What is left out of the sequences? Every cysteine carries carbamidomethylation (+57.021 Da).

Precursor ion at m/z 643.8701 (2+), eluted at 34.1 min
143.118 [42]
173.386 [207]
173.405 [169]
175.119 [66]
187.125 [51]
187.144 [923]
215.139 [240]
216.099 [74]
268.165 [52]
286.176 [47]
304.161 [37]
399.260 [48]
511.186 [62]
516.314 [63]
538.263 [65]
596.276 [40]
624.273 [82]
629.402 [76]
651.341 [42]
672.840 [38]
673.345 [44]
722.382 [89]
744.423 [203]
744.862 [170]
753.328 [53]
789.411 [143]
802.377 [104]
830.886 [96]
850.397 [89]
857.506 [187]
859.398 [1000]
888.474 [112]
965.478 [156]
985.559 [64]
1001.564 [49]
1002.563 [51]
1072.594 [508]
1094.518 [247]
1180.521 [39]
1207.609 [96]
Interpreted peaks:
* 175.12 = y1 +R
* 304.16 = y2 +E
* 516.31 = y4 +LV
* 629.40 = y5 +I
* 744.42 = y6 +D
* 857.51 = y7 +I
* 985.56 = y8 +Q
* 1072.59 = y9 +S
* 215.14 = b2 +TI
* 187.14 = a2
Call: TISQIDILVER, high, 99%
Formula: C56H99N15O19 | Theoretical neutral mass: 1285.7242 Da | Intensity explained: 40% | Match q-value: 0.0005 | Source protein: Putative FAD-linked oxidoreductase (FEAC_22310, A0A0D8FUV2) | Location: 2-12 | Protein's organism: Ferrimicrobium acidiphilum | Neutral mass: 1285.726 Da | Order not fixed by the main ion series: T1-I2, L8-V9
Further peaks fit a co-eluting peptide: ATILVSEVIADR/2 at m/z 643.87, with b3 286.18, b4 399.26, y7 789.41, y8 888.47, y9 1001.56

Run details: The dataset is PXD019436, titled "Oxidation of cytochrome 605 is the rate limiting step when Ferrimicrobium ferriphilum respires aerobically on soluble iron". The analysed material came from Ferrimicrobium acidiphilum DSM 19497. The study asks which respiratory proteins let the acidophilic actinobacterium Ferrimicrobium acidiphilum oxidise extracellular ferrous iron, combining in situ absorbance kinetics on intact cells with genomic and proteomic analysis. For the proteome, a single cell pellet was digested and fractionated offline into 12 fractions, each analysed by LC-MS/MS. The sample: run type: fraction series; strain: DSM 19497; material: cells; fraction: basic reverse phase fraction 09. The digestion used trypsin. Mass spectrometer Orbitrap Fusion, fragmentation HCD.